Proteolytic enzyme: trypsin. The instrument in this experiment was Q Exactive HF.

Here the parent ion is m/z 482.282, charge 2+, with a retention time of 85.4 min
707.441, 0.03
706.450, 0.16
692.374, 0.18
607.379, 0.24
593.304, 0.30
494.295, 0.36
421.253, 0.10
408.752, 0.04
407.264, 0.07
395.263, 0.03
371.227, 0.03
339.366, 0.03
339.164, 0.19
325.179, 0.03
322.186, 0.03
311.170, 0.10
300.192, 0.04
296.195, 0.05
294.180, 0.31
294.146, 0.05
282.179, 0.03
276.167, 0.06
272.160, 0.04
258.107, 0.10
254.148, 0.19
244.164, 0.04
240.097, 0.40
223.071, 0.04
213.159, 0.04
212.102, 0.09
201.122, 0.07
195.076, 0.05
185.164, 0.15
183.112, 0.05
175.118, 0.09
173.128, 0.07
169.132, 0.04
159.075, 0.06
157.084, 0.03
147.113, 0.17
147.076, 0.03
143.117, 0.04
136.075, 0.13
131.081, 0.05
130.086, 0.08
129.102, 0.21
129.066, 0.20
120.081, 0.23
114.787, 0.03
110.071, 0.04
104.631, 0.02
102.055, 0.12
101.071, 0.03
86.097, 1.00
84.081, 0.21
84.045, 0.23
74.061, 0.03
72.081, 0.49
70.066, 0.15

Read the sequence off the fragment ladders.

Precursor m/z = 482.282, charge = 2+, neutral mass = 962.549 Da.

For the y series, read from the C-terminus and start from water plus a proton (19.018):
y1 147.113: +128.095 = K
y2 294.180: +147.067 = F
y3 407.264: +113.084 = L/I
y4 494.295: +87.031 = S
y5 607.379: +113.084 = L/I
y6 706.450: +99.071 = V
MH+ minus the last y ion: 257.11 = perhaps A + W, or E + Q (order unknown)

Sequence with mass gaps: [257.11]VLSLFK. Any L could be I.

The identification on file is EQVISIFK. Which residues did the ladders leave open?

The gap of 257.11 is EQ, calculated 257.101.
Whole peptide: calculated 962.544 Da, measured 962.549.

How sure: 90%
Marked peaks: {"V immonium": 72.08, "E-H2O immonium": 84.05, "K-NH3 immonium": 84.08, "L/I immonium": 86.10, "Q immonium": 101.07, "a1": 102.06, "F immonium": 120.08, "y1-H2O": 129.10, "y1-NH3": 130.09, "y1": 147.11, "IS-CO internal": 173.13, "IS-H2O internal": 183.11, "VI-CO internal": 185.16, "IS internal": 201.12, "VI internal": 213.16, "b2-H2O": 240.10, "b2": 258.11, "y2-H2O": 276.17, "VIS-H2O internal": 282.18, "y2": 294.18, "VIS internal": 300.19, "b3-H2O": 339.16, "y3": 407.26, "y7-H2O++": 408.75, "y4": 494.30, "y5": 607.38, "y6": 706.45}